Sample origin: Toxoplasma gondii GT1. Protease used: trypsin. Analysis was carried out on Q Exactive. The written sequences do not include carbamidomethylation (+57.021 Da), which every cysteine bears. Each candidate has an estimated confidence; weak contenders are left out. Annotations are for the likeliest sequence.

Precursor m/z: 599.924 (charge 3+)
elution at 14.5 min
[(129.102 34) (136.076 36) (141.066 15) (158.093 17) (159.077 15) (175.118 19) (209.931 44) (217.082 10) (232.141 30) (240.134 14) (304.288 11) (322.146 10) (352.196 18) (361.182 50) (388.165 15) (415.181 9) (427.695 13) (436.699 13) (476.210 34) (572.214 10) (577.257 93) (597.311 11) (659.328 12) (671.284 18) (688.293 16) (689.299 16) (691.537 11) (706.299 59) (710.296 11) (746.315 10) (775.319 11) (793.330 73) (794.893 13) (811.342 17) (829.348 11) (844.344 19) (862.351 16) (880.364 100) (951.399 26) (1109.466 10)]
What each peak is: {"internal GT-H2O": 141.066, "y1-NH3": 158.093, "internal GT": 159.077, "y1": 175.118, "internal SE": 217.082, "y2": 232.141, "b2-H2O": 240.134, "y3": 361.182, "y7-H2O^2": 388.165, "b8-H2O^2": 415.181, "y4": 476.210, "b5-H2O": 572.214, "y5": 577.257, "b6-H2O": 671.284, "y6-H2O": 688.293, "y6": 706.299, "b7": 746.315, "y7-H2O": 775.319, "y7": 793.330, "b8-H2O": 829.348, "y8-H2O": 862.351, "y8": 880.364, "y9": 951.399, "y11": 1109.466}
Top hit: EKCDGVGTASSETDEGR - very high, 99%
Chemical formula: C68H112N22O33S
Calculated mass: 1796.7483 Da
Intensity explained: 70%
Bonds covered: 11 of 16
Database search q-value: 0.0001
Species: Toxoplasma gondii
Neutral mass: 1796.750 Da
Residues the ladder does not order: E1-V6